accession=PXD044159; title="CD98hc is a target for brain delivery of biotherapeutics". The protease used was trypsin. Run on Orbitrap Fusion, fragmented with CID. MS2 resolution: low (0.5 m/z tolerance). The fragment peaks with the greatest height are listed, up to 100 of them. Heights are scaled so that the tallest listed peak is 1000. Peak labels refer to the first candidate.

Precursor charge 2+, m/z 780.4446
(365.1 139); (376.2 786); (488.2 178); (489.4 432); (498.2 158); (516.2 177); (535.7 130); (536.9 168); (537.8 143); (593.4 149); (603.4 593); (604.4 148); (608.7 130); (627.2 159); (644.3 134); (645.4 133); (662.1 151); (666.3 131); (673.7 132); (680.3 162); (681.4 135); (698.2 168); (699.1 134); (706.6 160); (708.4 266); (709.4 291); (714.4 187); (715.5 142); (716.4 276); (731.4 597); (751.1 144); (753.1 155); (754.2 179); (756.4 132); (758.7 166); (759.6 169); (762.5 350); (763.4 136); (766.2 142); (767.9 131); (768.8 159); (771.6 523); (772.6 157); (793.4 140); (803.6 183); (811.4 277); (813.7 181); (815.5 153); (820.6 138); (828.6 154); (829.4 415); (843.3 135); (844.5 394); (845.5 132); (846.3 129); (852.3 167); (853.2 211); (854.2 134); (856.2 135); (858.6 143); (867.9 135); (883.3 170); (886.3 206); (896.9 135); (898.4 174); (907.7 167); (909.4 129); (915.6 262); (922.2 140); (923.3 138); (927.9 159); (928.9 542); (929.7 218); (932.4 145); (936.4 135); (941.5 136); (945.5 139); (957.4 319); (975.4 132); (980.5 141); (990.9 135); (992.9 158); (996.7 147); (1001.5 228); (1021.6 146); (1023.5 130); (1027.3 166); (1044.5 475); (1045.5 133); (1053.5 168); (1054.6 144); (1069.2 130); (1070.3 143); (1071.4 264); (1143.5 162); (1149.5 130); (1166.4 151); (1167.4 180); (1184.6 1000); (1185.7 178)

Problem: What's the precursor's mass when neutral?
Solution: 1558.875 Da, obtained as 2 × (m/z − 1.00728).

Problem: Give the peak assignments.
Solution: y1 at 376.2; a5 at 488.2; y2 at 489.4; b5-H2O at 498.2; b5 at 516.2; y3 at 603.4; y3 iso1 at 604.4; b7 at 716.4; y4 at 731.4; precursor-H2O 2+ at 771.6; b8-H2O at 811.4; b8 at 829.4; y5 at 844.5; y5 iso1 at 845.5; y6 at 915.6; b9 at 957.4; y7 at 1044.5; y7 iso1 at 1045.5; b10-H2O at 1053.5; b10-H2O iso1 at 1054.6; b10 at 1071.4; y8 at 1143.5; b11 at 1184.6; b11 iso1 at 1185.7

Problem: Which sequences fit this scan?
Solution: DLSTVEALQNLK[+229.1629] [confident]

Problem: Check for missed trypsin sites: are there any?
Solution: Zero.

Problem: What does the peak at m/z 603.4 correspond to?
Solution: Ion: y3. m/z: 603.4. Corresponds to the last 3 residues (NLK), charge 1+.

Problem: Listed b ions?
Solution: b5, b7, b8, b9, b10 and b11.

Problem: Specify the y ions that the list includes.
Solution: y1, y2, y3, y4, y5, y6, y7 and y8.